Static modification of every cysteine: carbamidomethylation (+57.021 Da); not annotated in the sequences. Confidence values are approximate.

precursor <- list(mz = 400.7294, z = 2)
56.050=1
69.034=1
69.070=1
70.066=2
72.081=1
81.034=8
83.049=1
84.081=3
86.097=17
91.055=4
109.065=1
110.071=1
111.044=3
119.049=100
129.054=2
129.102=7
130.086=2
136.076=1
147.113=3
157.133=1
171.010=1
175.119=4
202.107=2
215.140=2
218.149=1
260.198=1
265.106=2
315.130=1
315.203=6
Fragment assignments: {"86.10": "immonium L/I", "129.10": "y1-H2O", "315.20": "y3", "84.08": "immonium K-NH3", "147.11": "y1", "215.14": "a2", "130.09": "y1-NH3", "70.07": "immonium P", "218.15": "y2"}
Candidate sequences:
1) IEKDPAK | very low, 25%
Observed mass: 799.444 Da

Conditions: The analysed material came from Mus musculus. Sample details: material: cerebral cortex; genotype: Cre control; sex: female; time: 3 months of age; extract: anti-14-3-3θ immunoprecipitation. The proteins underwent trypsin digestion. Fragmentation: HCD; instrument: LTQ Orbitrap Velos.